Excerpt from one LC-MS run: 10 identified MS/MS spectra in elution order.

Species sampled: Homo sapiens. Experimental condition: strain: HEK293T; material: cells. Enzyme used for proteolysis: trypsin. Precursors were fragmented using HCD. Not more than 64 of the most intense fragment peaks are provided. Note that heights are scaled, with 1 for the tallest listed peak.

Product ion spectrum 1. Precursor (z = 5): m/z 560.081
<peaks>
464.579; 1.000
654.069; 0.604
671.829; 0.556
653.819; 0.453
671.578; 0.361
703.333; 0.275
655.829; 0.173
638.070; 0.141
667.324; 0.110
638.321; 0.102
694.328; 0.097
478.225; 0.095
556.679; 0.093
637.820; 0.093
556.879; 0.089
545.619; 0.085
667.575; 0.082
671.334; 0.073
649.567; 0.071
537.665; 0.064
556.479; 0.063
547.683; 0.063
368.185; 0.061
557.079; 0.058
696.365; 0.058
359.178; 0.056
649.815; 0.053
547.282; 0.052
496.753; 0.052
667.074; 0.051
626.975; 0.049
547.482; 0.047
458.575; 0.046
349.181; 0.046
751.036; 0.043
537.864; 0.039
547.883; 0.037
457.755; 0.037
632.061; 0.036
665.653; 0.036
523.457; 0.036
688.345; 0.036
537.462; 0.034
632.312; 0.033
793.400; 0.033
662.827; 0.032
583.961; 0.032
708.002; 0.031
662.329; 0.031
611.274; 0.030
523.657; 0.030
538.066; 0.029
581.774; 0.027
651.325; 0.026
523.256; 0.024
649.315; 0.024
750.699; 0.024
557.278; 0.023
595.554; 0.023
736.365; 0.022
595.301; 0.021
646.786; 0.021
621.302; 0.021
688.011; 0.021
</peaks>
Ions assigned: 464.579 = y11(3+); 703.333 = b12(2+); 694.328 = b12-H2O(2+); 478.225 = y4; 556.679 = p-NH3(5+); 556.879 = p-NH3(5+) M+1; 545.619 = y13(3+); 537.665 = y22(5+) M+1; 556.479 = p-H2O(5+); 547.683 = p-CH4SO(5+) M+2; 368.185 = y6(2+); 557.079 = p-NH3(5+) M+2; 696.365 = y11(2+); 359.178 = y6-H2O(2+); 547.282 = p-CH4SO(5+); 496.753 = y8(2+); 626.975 = y15(3+); 547.482 = p-CH4SO(5+) M+1; 349.181 = y3; 751.036 = y18(3+) M+1; 537.864 = y22(5+) M+2; 547.883 = p-CH4SO(5+) M+3; 523.457 = y21(5+) M+1; 688.345 = b17(3+) M+1; 537.462 = y22(5+); 632.312 = y10(2+); 793.400 = y19(3+); 583.961 = y14(3+); 708.002 = y17(3+); 523.657 = y21(5+) M+2; 538.066 = y22(5+) M+3; 581.774 = b10(2+); 523.256 = y21(5+); 750.699 = y18(3+); 557.278 = p-NH3(5+) M+3; 688.011 = b17(3+)
Potential peptides: {"LASM(ox)KKQDEDKDKRDKEEKESSR": "very strong"}

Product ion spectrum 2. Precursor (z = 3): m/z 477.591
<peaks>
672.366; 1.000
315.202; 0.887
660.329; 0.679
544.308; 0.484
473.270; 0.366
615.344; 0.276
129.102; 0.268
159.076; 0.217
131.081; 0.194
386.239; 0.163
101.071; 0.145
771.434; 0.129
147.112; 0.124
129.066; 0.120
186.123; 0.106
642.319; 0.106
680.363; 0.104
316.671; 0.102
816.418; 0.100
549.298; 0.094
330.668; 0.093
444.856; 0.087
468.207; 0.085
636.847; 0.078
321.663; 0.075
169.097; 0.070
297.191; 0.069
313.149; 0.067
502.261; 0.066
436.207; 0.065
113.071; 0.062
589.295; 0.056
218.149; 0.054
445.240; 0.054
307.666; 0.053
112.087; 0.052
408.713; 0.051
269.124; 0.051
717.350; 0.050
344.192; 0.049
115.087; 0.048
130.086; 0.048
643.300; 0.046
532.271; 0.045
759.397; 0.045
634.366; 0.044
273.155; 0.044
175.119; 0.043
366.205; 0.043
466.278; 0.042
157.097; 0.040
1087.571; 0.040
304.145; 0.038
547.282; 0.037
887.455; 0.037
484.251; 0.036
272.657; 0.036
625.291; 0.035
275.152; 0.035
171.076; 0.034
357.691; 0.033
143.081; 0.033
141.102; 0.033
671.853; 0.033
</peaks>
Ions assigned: 672.366 = y8; 315.202 = y3; 660.329 = b7; 544.308 = y6; 473.270 = y5; 615.344 = y7; 129.102 = y1-H2O; 159.076 = b2; 131.081 = a2; 386.239 = y4; 101.071 = imm Q; 771.434 = y9; 147.112 = y1; 129.066 = GA internal; 186.123 = GK internal; 642.319 = b7-H2O; 680.363 = y15(2+); 816.418 = b9; 330.668 = b7(2+); 636.847 = y14(2+); 321.663 = b7-H2O(2+); 169.097 = AP internal; 297.191 = y3-H2O; 218.149 = y2; 445.240 = b5; 408.713 = b9(2+); 344.192 = b4; 115.087 = AA-CO internal; 130.086 = y1-NH3; 643.300 = b7-NH3; 532.271 = b6; 759.397 = b8; 273.155 = SGK internal; 157.097 = VG internal; 1087.571 = y12; 887.455 = b10; 272.657 = y6(2+); 143.081 = AA internal; 141.102 = AP-CO internal; 671.853 = y15-NH3(2+)
Potential peptides: {"ASGKTSQVGAASAPAK": "very strong"}

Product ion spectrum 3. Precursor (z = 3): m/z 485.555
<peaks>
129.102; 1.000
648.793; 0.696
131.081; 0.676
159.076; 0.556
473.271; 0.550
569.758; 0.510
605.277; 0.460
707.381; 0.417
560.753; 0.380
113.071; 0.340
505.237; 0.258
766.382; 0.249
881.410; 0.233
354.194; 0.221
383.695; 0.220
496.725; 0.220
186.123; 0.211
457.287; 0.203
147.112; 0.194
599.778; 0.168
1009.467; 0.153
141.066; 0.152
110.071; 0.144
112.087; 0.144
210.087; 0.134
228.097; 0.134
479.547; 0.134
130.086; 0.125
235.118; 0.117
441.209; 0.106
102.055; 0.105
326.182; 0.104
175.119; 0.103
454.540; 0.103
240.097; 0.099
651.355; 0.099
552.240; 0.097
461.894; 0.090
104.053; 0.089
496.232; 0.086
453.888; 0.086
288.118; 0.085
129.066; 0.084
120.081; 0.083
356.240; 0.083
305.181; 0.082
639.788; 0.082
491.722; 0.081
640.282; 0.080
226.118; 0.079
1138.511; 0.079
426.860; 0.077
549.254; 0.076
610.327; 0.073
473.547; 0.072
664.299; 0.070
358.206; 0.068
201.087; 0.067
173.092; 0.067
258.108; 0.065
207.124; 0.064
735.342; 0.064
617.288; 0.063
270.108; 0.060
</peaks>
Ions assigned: 129.102 = y1-H2O; 648.793 = y11(2+); 131.081 = y2(2+); 159.076 = b2; 569.758 = y9(2+); 605.277 = y10(2+); 560.753 = y9-H2O(2+); 505.237 = y8(2+); 766.382 = y6; 881.410 = y7; 383.695 = y6(2+); 496.725 = y8-NH3(2+); 147.112 = y1; 1009.467 = y8; 141.066 = b2-H2O; 112.087 = imm R-NH3; 228.097 = b3-H2O; 479.547 = p-H2O(3+); 130.086 = y1-NH3; 441.209 = y7(2+); 102.055 = imm E; 326.182 = y5(2+); 240.097 = EQ-H2O internal; 651.355 = y5; 496.232 = y8-H2O(2+); 288.118 = SAE internal; 120.081 = imm F; 639.788 = y11-H2O(2+); 640.282 = y11-NH3(2+); 1138.511 = y9; 201.087 = AE internal; 173.092 = AE-CO internal; 258.108 = EQ internal; 270.108 = SAE-H2O internal
Potential peptides: {"GTSAEQDN(deam)RFSNK": "strong"}
Likely also present: AGKTGNSMPHPATGK (3+), giving 129.066 = b2; 305.181 = y3; 358.206 = b4; 473.271 = y5; 610.327 = y6; 707.381 = y7

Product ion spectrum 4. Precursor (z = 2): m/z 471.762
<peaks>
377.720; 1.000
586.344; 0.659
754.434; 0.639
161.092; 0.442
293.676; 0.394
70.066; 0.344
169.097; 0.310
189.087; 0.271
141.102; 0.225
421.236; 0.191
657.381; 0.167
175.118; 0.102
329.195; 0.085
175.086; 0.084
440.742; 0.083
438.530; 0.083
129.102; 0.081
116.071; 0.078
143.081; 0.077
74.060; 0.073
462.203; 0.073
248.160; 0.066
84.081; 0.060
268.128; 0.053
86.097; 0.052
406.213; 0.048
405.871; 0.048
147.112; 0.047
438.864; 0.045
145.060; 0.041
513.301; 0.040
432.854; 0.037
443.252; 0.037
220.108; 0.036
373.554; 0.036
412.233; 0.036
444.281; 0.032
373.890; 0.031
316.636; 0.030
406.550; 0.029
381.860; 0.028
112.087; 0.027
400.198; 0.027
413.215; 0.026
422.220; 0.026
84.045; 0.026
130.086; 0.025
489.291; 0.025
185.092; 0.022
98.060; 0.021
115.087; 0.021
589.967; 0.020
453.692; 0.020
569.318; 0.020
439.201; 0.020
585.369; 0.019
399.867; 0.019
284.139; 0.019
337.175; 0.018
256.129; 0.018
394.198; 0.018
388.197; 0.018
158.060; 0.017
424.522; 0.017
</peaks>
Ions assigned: 377.720 = y6(2+); 586.344 = y4; 754.434 = y6; 161.092 = a2; 293.676 = y4(2+); 70.066 = imm P; 169.097 = PA internal; 189.087 = b2; 141.102 = PA-CO internal; 421.236 = y7(2+); 657.381 = y5; 175.118 = y1; 329.195 = y5(2+); 74.060 = a1; 84.081 = imm K-NH3; 268.128 = b3-H2O; 412.233 = y7-H2O(2+); 112.087 = imm R-NH3; 489.291 = y3; 185.092 = SP internal; 569.318 = y4-NH3; 284.139 = PW internal; 256.129 = SPA internal
Potential peptides: {"TSPAPWKR": "very strong"}

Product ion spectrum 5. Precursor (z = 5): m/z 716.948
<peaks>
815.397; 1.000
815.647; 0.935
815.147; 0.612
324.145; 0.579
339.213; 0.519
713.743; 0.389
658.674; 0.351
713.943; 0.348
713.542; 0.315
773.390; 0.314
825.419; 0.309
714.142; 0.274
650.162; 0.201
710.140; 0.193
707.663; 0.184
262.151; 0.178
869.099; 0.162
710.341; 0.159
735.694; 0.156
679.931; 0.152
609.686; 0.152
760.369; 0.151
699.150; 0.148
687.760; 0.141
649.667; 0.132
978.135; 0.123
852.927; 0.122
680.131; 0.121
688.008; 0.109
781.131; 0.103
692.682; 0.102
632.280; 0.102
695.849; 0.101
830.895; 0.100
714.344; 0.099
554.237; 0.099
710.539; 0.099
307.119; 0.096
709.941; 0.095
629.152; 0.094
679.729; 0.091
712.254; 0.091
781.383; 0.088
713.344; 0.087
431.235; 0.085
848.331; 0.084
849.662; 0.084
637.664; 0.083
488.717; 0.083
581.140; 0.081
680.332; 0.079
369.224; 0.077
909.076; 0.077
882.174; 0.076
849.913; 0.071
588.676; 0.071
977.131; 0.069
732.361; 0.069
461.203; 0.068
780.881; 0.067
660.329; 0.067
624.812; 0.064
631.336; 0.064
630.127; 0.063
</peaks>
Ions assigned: 324.145 = b2; 713.743 = p-NH3(5+) M+1; 713.943 = p-NH3(5+) M+2; 713.542 = p-NH3(5+); 773.390 = y22(3+); 825.419 = y24(3+); 714.142 = p-NH3(5+) M+3; 262.151 = y2; 869.099 = y25(3+); 735.694 = y21(3+); 679.931 = y31(5+) M+1; 760.369 = y14(2+); 649.667 = y19(3+); 852.927 = y16(2+); 680.131 = y31(5+) M+2; 692.682 = y20(3+); 632.280 = b10(2+); 695.849 = y13(2+); 554.237 = b8(2+); 679.729 = y31(5+); 713.344 = p-H2O(5+); 848.331 = b6; 488.717 = b7(2+); 680.332 = y31(5+) M+3; 461.203 = b3; 660.329 = y12(2+); 624.812 = y11(2+)
Potential peptides: {"WHHEEEKMGVLEEGGKGKEAAGSVRTEEVESR": "strong"}

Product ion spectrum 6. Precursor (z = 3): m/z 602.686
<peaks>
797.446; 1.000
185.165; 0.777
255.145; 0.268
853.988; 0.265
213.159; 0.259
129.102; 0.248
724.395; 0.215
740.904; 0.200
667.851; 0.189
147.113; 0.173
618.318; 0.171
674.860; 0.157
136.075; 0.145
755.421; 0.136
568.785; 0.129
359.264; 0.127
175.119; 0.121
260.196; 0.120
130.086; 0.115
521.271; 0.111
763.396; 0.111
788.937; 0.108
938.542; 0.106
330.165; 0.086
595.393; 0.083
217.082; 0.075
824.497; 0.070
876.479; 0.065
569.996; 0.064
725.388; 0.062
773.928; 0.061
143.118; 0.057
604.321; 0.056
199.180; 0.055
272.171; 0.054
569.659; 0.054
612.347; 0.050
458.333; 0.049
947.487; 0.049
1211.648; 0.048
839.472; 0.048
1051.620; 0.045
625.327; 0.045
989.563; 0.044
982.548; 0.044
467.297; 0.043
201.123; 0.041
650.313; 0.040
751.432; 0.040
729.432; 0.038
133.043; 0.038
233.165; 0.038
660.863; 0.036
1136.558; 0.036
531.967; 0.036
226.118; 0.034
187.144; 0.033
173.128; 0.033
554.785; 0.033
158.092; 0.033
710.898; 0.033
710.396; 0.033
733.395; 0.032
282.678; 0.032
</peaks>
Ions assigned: 797.446 = y13(2+); 185.165 = a2; 853.988 = y14(2+); 213.159 = b2; 129.102 = y1-H2O; 724.395 = b12(2+); 740.904 = y12(2+); 147.113 = y1; 674.860 = b11(2+); 755.421 = y6; 359.264 = y3; 260.196 = y2; 130.086 = y1-NH3; 788.937 = y13-NH3(2+); 938.542 = b8; 595.393 = y5; 824.497 = b7; 569.996 = y14(3+) M+1; 773.928 = b13(2+); 569.659 = y14(3+); 458.333 = y4; 1211.648 = b10; 1051.620 = b9; 982.548 = y8; 133.043 = imm C(cam); 531.967 = y13(3+)
Potential peptides: {"VIINRLDNIC(cam)HVVLK": "very strong"}

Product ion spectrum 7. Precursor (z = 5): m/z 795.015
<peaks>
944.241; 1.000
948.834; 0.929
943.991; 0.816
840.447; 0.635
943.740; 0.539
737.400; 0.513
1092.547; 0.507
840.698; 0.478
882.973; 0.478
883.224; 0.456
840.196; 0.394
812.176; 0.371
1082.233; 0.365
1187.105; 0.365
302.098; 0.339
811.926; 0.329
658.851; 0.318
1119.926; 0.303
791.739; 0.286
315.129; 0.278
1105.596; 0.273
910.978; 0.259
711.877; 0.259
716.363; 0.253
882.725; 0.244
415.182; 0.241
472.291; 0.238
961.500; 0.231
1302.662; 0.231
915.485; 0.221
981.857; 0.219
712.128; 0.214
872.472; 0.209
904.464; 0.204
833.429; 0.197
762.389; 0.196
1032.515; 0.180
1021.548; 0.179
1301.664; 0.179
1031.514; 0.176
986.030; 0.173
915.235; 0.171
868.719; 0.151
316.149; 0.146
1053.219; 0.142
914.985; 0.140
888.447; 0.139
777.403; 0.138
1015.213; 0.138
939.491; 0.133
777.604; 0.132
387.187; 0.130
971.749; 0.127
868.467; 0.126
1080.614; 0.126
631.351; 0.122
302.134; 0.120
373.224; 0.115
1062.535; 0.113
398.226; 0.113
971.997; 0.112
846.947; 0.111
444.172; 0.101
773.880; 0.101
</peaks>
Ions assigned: 948.834 = y26(3+); 1082.233 = y30(3+); 1187.105 = y22(2+); 302.098 = DEG internal; 658.851 = y12(2+); 1119.926 = y31(3+); 791.739 = y22(3+); 315.129 = b3; 716.363 = y13(2+); 415.182 = DEGL internal; 472.291 = VPFK internal; 981.857 = y27(3+); 316.149 = LSD internal; 1053.219 = y29(3+); 888.447 = y16(2+); 302.134 = SDV internal; 373.224 = PFK internal; 444.172 = b4; 773.880 = y14(2+)
Potential peptides: {"AQDEGLLSDVVPFKVPGKDTVTKDN(deam)GIRPSSLEQMAK": "strong"}

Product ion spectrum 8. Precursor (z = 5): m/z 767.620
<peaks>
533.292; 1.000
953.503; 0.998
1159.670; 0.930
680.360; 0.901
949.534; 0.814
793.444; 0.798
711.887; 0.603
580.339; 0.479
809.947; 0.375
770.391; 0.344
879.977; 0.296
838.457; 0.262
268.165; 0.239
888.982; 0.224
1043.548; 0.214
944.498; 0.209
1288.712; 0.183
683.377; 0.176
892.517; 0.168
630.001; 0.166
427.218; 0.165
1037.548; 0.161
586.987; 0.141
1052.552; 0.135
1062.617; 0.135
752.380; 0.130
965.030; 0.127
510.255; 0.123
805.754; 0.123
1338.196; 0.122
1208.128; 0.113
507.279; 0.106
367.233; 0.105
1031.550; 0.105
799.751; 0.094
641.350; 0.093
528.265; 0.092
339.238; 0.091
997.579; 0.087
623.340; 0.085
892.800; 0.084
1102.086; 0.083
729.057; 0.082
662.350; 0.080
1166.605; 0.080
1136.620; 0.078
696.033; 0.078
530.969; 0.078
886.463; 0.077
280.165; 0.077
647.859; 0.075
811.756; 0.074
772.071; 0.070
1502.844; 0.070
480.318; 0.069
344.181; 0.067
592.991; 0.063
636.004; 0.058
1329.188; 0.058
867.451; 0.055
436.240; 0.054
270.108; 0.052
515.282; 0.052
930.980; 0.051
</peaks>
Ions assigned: 533.292 = y5; 953.503 = b18(2+); 1159.670 = y11; 680.360 = y6; 949.534 = y9; 793.444 = y7; 711.887 = b13(2+); 580.339 = y11(2+); 809.947 = b15(2+); 879.977 = b17-H2O(2+); 838.457 = b16(2+); 268.165 = PLG internal; 888.982 = b17(2+); 1043.548 = b20-H2O(2+); 944.498 = b18-H2O(2+); 1288.712 = y12; 683.377 = b12(2+); 892.517 = y8; 427.218 = EPTV internal; 1052.552 = b20(2+); 1062.617 = y10; 965.030 = y18(2+); 1338.196 = b25(2+); 1208.128 = b23-H2O(2+); 507.279 = b14(3+); 367.233 = PLGV internal; 641.350 = PTVETL internal; 528.265 = PTVET internal; 997.579 = b8; 1102.086 = b21(2+); 662.350 = y6-H2O; 1166.605 = b22(2+); 647.859 = b11(2+); 811.756 = b23(3+); 1502.844 = y14; 480.318 = PLGVL internal; 344.181 = ETL internal; 592.991 = b17(3+); 636.004 = b18(3+); 1329.188 = b25-H2O(2+); 436.240 = y4; 515.282 = y5-H2O
Potential peptides: {"KKNQQLKEPEAAGPVGTEPTVETLEPLGVLFPSTTK": "very strong"}

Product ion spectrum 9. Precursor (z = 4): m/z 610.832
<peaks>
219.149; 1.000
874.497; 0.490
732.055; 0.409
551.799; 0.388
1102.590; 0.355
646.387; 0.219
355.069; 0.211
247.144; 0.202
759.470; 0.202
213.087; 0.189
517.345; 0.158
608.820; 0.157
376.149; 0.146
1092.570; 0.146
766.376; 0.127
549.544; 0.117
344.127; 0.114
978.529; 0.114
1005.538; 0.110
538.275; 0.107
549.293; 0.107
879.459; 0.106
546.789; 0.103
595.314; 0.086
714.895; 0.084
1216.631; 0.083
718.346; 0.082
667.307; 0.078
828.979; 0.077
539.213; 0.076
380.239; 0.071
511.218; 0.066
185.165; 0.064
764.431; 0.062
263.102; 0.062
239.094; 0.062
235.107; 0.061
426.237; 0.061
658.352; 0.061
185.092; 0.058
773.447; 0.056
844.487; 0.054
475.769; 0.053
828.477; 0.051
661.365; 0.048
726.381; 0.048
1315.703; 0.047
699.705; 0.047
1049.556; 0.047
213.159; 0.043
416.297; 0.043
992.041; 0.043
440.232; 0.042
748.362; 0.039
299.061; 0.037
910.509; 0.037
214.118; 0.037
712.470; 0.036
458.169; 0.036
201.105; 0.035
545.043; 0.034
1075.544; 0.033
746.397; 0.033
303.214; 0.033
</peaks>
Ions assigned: 219.149 = a2; 874.497 = y7; 732.055 = y18(3+); 551.799 = y9(2+); 1102.590 = y9; 646.387 = y5; 247.144 = b2; 759.470 = y6; 213.087 = PD internal; 517.345 = y4; 608.820 = y10(2+); 376.149 = PDY internal; 766.376 = PDYYKV internal; 549.544 = y18(4+) M+1; 344.127 = PMD internal; 1005.538 = y8; 549.293 = y18(4+); 714.895 = y12(2+); 1216.631 = y10; 667.307 = PDYYK internal; 828.979 = y14(2+) M+1; 539.213 = PDYY internal; 380.239 = y6(2+); 185.165 = VI-CO internal; 764.431 = y13(2+); 658.352 = y11(2+); 185.092 = PD-CO internal; 828.477 = y14(2+); 661.365 = y16(3+); 1315.703 = y11; 699.705 = y17(3+); 213.159 = VI internal; 416.297 = y3; 214.118 = VN internal; 458.169 = NPMD internal; 303.214 = y2
Potential peptides: {"FVPDYYKVIVNPMDLETIRK": "very strong"}

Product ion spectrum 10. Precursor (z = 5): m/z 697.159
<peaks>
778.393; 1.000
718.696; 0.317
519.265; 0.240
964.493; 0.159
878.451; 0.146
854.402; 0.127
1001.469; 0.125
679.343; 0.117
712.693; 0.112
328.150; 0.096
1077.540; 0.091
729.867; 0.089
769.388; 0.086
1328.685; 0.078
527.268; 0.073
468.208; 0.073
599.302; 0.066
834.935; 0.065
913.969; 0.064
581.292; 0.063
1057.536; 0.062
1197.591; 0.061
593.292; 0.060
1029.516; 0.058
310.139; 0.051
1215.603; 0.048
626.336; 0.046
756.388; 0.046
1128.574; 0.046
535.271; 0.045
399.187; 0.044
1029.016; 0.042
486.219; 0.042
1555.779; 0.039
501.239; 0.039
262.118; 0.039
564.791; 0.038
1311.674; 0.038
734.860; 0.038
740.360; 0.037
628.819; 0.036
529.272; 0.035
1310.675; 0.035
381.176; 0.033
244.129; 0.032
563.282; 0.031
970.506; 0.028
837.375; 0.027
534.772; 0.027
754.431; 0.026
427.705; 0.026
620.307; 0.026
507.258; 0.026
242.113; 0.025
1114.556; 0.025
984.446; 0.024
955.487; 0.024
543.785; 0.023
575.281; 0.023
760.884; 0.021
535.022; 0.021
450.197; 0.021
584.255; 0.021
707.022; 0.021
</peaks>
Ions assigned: 778.393 = y14(2+); 718.696 = y20(3+); 519.265 = y14(3+); 964.493 = y18(2+); 878.451 = y16(2+); 854.402 = b7; 1001.469 = b8; 679.343 = y12(2+); 328.150 = PET internal; 1077.540 = y20(2+); 729.867 = y13(2+); 769.388 = b13-NH3(2+); 1328.685 = b11; 527.268 = y4; 599.302 = b10-H2O(2+); 834.935 = y15(2+); 913.969 = y17(2+); 1057.536 = y9; 1197.591 = b10-H2O; 593.292 = b5; 1029.516 = y19(2+) M+1; 310.139 = PET-H2O internal; 1215.603 = b10; 626.336 = y5; 756.388 = y21(3+); 1128.574 = y10; 399.187 = PETA internal; 1029.016 = y19(2+); 486.219 = PETAS internal; 1555.779 = y14; 501.239 = b8(2+); 262.118 = FN internal; 564.791 = y10(2+); 1311.674 = b11-H2O M+1; 740.360 = b6; 628.819 = y11(2+); 529.272 = y9(2+); 1310.675 = b11-H2O; 244.129 = b2; 970.506 = y8; 837.375 = b7-NH3; 754.431 = y6; 427.705 = b7(2+); 620.307 = y11-NH3(2+); 1114.556 = b9; 984.446 = b8-NH3; 955.487 = b17-NH3(2+); 575.281 = b5-H2O
Potential peptides: {"DKYSVFNFLTLPETASLPTTQASSEKVSQHR": "very strong"}